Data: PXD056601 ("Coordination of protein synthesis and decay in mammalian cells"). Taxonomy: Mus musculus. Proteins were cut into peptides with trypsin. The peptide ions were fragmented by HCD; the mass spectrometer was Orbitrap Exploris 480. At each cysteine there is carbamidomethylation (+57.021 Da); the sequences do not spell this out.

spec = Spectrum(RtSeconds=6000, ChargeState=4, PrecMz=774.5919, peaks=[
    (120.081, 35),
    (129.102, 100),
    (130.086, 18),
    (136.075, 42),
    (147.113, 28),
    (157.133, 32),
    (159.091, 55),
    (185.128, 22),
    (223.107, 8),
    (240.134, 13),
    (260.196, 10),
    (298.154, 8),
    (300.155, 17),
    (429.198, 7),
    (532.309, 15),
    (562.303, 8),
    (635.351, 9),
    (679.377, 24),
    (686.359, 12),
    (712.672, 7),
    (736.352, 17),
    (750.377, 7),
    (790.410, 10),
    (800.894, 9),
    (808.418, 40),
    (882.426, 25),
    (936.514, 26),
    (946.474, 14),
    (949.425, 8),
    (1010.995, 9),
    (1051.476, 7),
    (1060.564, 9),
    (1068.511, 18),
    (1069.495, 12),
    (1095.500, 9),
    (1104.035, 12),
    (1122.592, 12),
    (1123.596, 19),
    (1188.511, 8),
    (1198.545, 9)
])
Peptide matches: {"YSGAELVWCQEEHKNMGYYDYISPR": 0.60, "EFSSPFQYRLECAEMDCEEGWALLK": 0.05}
The fragments do not clearly separate these candidates.
Observed mass: 3094.338 Da
Identified fragments (top candidate): immonium Y (136.08), immonium W (159.09), a2 (223.11), y5 (635.35), y6 (750.38), y18²⁺ (1188.51)
Looks chimeric with: IADEKYNDTFWKEFGTNIK, 3+, precursor 773.71. Ions: y1 (147.11), b2 (185.13), y2 (260.20), b3 (300.16), b4 (429.20), y5 (532.31), y6 (679.38), y7 (808.42), y8 (936.51), b8 (949.43), y9 (1122.59)